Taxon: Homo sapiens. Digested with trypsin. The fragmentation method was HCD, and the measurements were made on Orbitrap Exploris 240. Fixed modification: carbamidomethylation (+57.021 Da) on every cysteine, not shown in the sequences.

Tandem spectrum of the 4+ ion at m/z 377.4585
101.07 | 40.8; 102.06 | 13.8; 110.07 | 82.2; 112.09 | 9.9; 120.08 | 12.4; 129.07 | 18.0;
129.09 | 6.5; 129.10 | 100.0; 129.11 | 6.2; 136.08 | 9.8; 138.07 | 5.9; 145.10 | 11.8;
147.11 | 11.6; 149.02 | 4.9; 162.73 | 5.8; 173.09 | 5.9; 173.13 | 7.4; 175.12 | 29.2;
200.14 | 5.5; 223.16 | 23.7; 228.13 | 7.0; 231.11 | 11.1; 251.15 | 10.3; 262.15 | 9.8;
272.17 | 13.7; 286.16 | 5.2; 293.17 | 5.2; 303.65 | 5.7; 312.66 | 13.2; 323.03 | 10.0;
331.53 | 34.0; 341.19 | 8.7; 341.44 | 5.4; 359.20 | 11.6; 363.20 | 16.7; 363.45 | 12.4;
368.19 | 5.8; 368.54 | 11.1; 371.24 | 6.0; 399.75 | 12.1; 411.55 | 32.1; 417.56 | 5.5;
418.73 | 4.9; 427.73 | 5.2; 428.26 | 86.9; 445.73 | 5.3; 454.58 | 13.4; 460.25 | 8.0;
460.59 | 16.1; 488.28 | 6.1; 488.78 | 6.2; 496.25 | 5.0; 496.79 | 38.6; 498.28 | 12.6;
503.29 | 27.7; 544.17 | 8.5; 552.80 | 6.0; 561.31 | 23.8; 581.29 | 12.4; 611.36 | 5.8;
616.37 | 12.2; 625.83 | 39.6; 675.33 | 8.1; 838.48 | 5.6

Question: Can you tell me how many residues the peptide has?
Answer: Number of residues: 14.

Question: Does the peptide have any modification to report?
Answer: Negative.

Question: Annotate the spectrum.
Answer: 175.12 -> y1 +R | 272.17 -> y2 +P | 359.20 -> y3 +S | 371.24 -> y6^2+ +LIR | 399.75 -> y7^2+ +G | 428.26 -> y8^2+ +G | 496.79 -> y9^2+ +H | 331.53 -> y9^3+ | 561.31 -> y10^2+ +E | 625.83 -> y11^2+ +E | 417.56 -> y11^3+ | 460.25 -> y12^3+ +K | 363.20 -> y13^4+ +A | 129.07 -> b2 +GA | 341.19 -> y3-18 | 498.28 -> y4-17 | 611.36 -> y5-17 | 838.48 -> y8-17 | 488.28 -> y9-17^2+ | 552.80 -> y10-17^2+ | 120.08 -> b3-18^2+ | 368.19 -> b4-18 | 101.07 -> a2 | 200.14 -> int. AK | 228.13 -> int. GGL | 102.06 -> immonium E | 110.07 -> immonium H | 112.09 -> immonium R-17 | 129.11 -> immonium R | 363.45 -> y13^4+ M+1 | 488.78 -> y9-17^2+ M+1

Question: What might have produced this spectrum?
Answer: GAKEEHGGLIRSPR
Reliability: 0.99
Other possibilities: nothing close